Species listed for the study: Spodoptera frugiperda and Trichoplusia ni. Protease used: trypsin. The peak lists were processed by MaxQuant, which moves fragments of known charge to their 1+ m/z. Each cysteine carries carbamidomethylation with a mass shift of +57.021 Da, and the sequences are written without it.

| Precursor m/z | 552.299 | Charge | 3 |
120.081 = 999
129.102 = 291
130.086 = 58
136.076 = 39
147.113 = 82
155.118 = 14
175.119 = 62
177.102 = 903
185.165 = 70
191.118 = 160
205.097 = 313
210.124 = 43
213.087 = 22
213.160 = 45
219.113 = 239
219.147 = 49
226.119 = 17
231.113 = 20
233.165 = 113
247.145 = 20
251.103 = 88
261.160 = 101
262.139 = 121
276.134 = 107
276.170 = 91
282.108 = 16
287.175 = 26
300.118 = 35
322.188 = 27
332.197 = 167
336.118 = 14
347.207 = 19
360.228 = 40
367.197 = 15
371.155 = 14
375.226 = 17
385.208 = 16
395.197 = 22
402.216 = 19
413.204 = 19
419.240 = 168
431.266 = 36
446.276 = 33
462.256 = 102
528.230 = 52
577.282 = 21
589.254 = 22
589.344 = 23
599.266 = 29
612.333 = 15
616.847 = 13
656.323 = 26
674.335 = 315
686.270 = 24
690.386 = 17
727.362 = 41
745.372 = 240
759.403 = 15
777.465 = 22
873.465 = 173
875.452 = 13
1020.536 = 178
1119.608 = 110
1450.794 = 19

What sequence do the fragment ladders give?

For precursor m/z 552.299 and charge 3+: neutral mass 1653.875 Da.

y ions read from the C-terminal end; the starting point is water plus a proton (19.018):
y1 147.113: +128.095 = K
y2 262.139: +115.026 = D
y3 375.226: +113.087 = L/I
y4 462.256: +87.030 = S
y5 577.282: +115.026 = D
y6 674.335: +97.053 = P
y7 745.372: +71.037 = A
y8 873.465: +128.093 = K
y9 1020.536: +147.071 = F
y10 1119.608: +99.072 = V
y ion 1450.794: +331.186 = an open gap
Gap from the last y ion to MH+: 204.09 = a gap that fits F + G (order open)

b series read N-terminus first; origin at a proton (1.007):
b2 205.097: +204.090 = a gap that fits F + G (order open)
b3 276.134: +71.037 = A

From b 276.134, y 1119.608 and the neutral mass: 260.15 = a gap that fits F + L/I (order open)

What the steps support is [gap 204.090]A[gap 260.15]VFKAPDSLDK; they leave the rest open. Mass does not tell L from I, so L stands for either.

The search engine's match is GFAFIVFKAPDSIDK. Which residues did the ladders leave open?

204.090 = GF (calculated 204.090)
260.15 = FI (calculated 260.152)
Peptide mass: 1653.877 Da (calculated).

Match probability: 99%
Interpreted peaks:
mz,ion
120.081,imm. F
129.102,y1-H2O
130.086,y1-NH3
147.113,y1
177.102,a2
185.165,internal IV-CO
191.118,internal FA-CO
205.097,b2
213.087,internal PD
213.160,internal IV
219.113,internal FA
219.147,internal VF-CO
233.165,internal FI-CO
247.145,internal VF
261.160,internal FI
262.139,y2
276.134,b3
276.170,internal FK
282.108,internal PDS-H2O
300.118,internal PDS
332.197,internal AFI
347.207,internal FKA
360.228,internal FIV
371.155,internal APDS
375.226,y3
413.204,internal PDSI
431.266,internal AFIV
446.276,internal VFKA
462.256,y4
528.230,internal PDSID
577.282,y5
616.847,y11++
656.323,y6-H2O
674.335,y6
690.386,y12++
727.362,y7-H2O
745.372,y7
873.465,y8
1020.536,y9
1119.608,y10
1450.794,y13